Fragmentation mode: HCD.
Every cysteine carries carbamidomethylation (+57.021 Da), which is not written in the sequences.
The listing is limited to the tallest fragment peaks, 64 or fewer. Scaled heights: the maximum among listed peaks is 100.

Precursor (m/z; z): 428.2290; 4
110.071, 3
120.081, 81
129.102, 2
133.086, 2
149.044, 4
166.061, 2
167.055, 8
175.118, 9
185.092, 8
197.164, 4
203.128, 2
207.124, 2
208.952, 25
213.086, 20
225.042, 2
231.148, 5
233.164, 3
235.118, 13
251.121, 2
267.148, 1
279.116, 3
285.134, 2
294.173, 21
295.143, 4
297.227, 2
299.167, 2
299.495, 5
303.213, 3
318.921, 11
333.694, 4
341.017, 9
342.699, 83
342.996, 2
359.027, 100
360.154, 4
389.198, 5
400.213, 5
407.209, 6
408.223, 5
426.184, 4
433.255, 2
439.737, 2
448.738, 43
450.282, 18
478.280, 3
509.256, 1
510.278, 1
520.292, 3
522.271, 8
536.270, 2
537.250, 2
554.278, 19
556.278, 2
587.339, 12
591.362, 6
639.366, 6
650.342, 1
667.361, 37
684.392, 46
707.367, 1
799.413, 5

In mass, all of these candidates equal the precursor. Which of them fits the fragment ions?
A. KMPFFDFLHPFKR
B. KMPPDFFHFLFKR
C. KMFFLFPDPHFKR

The answer is KMFFLFPDPHFKR, option C.

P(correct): 99%
Interpreted peaks:
y5(2+) 342.699
imm F 120.081
y5 684.392
y7(2+) 448.738
b5 667.361
y4(2+) 294.173
int(PD) 213.086
b4 554.278
y3 450.282
int(PH) 235.118
y4 587.339
y1 175.118
int(PD-CO) 185.092
y8(2+) 522.271
a5 639.366
b3 407.209
b3-H2O 389.198
y6(2+) 400.213
y7(3+) 299.495
int(FFL) 408.223
y6 799.413
int(MFF) 426.184
int(FPD) 360.154
int(FF) 295.143
imm H 110.071
int(MF) 279.116
y2 303.213
int(PH-CO) 207.124
b4-H2O 536.270
b4-NH3 537.250
y3-NH3 433.255
int(MF-CO) 251.121
int(HF) 285.134
y7-H2O(2+) 439.737
int(FF-CO) 267.148
int(PHFK) 510.278